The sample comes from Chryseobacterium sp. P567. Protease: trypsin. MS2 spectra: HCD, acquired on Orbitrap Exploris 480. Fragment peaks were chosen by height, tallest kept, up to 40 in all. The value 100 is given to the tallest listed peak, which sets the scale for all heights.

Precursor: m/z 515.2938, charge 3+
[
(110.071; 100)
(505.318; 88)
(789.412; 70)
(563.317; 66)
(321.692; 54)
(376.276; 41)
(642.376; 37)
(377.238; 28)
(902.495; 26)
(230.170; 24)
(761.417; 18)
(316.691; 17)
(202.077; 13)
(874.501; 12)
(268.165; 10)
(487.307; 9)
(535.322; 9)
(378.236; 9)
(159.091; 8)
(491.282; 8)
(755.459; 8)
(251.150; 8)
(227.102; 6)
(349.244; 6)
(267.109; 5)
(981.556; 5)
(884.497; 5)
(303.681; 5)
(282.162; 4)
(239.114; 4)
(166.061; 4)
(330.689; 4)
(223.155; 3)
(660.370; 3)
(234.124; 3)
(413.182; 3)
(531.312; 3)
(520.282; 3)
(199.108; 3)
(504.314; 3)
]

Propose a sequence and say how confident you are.
1. (+229.16)-FWPELHEK(+229.16) (99%)

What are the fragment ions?
376.276 is y1+, 505.318 is y2+, 642.376 is y3+, 321.692 is y3++, 755.459 is y4+, 378.236 is y4++, 884.497 is y5+, 981.556 is y6+, 491.282 is y6++, 377.238 is b1+, 563.317 is b2+, 660.370 is b3+, 789.412 is b4+, 902.495 is b5+, 520.282 is b6++, 487.307 is y2-H2O+, 349.244 is a1+, 535.322 is a2+, 761.417 is a4+, 874.501 is a5+, 199.108 is internal PE-CO, 223.155 is internal LH-CO, 227.102 is internal PE, 239.114 is internal HE-CO, 251.150 is internal LH, 267.109 is internal HE, 413.182 is internal WPE, 110.071 is immonium H, 159.091 is immonium W, 230.170 is tag ion

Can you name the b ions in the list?
b1, b2, b3, b4, b5 and b6.